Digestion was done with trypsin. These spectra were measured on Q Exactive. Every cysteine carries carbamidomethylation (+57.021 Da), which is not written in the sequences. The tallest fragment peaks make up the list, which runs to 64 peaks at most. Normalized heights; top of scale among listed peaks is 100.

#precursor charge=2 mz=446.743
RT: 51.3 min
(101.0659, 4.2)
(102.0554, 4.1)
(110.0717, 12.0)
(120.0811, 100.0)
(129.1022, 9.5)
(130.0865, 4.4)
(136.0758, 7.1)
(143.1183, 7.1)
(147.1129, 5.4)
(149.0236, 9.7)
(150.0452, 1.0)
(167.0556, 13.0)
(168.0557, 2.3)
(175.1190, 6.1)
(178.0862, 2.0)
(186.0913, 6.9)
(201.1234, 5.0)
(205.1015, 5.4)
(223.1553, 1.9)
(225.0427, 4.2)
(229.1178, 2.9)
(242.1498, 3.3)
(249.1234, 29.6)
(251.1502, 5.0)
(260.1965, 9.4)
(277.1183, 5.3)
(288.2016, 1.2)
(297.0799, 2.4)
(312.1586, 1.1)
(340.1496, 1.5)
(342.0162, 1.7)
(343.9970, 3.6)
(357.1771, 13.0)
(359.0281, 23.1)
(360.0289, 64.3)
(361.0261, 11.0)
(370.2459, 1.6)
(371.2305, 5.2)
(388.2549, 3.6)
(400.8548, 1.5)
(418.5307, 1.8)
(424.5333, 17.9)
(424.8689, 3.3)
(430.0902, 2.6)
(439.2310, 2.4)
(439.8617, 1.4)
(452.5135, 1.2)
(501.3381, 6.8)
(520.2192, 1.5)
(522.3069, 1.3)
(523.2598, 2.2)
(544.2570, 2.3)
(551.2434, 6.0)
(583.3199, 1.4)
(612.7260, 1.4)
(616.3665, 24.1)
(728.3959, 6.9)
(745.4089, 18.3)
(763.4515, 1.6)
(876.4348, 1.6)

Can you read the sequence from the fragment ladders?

Neutral mass 891.471 Da (precursor m/z 446.743, 2+).

y fragments, read from the C-terminus, starting with one water and one proton (19.018):
y1 147.1129: +128.0951 = K
y2 260.1965: +113.0836 = L/I
y3 388.2549: +128.0584 = Q
y4 501.3381: +113.0832 = L/I
y5 616.3665: +115.0284 = D
y6 745.4089: +129.0424 = E
Gap between the last y ion and the whole peptide (MH+): 147.07 = F

We match the spectrum to FEDLQLK, calculated mass 891.470 Da. Telling L from I takes more than these masses.

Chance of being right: 0.99
Ion assignments:
ion	m/z
y1	147.1129
y2	260.1965
y3	388.2549
y4	501.3381
y5	616.3665
y6	745.4089
b2	277.1183
y1-H2O	129.1022
y1-NH3	130.0865
y3-H2O	370.2459
y3-NH3	371.2305
a2	249.1234
int DL-CO	201.1234
int DL	229.1178
int LQ	242.1498
int DLQ	357.1771
imm. E	102.0554
imm. F	120.0811